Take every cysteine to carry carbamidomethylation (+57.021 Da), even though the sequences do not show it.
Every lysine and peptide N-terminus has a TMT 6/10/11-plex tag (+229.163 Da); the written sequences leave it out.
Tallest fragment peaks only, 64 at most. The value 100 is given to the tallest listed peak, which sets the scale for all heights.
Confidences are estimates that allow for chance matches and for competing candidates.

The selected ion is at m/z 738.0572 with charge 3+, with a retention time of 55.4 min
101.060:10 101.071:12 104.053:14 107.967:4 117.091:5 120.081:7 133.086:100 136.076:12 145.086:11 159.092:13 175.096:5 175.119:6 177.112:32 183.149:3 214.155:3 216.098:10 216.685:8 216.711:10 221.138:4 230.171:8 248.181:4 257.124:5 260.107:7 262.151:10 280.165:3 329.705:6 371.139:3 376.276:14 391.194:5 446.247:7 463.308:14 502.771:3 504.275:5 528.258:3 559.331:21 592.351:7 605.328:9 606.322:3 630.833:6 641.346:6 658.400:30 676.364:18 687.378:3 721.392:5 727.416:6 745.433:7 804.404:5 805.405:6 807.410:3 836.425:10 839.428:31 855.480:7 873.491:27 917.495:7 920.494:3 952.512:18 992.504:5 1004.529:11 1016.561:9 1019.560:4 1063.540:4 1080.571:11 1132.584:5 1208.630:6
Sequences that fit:
1) TDLVSQMQQLYATLESR (prob. 99%)
Modifications: only the fixed ones; Error: +4.0 ppm; Protein match: Kazrin (Kazn, Q5FWS6); Protein positions: 158-174; Neutral mass: 2211.150 Da; Order not shown by the fragments: T1-D2
Explained peaks: y1+ 175.119, y2+ 262.151, y3+ 391.194, y4+ 504.275, y5+ 605.328, y6+ 676.364, y7+ 839.428, y8+ 952.512, y9+ 1080.571, y10+ 1208.630, b2+ 446.247, b3+ 559.331, b4+ 658.400, b5+ 745.433, b6+ 873.491, b7+ 1004.529, b8+ 1132.584, y9-NH3+ 1063.540, b5-H2O+ 727.416, b6-H2O+ 855.480, SQ internal 216.098, QQ internal 257.124, QM internal 260.107, Q immonium 101.071, M immonium 104.053, Y immonium 136.076, intact tag 230.171

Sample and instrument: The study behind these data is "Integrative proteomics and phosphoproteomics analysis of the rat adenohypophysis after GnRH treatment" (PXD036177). Taxonomy: Rattus norvegicus. Recorded for this sample: material: adenohypophysis; multiplexed conditions: negative control and GnRH (gonadorelin) treated. Cleavage enzyme: trypsin. The measurements used Q Exactive HF as the mass spectrometer and HCD for fragmentation.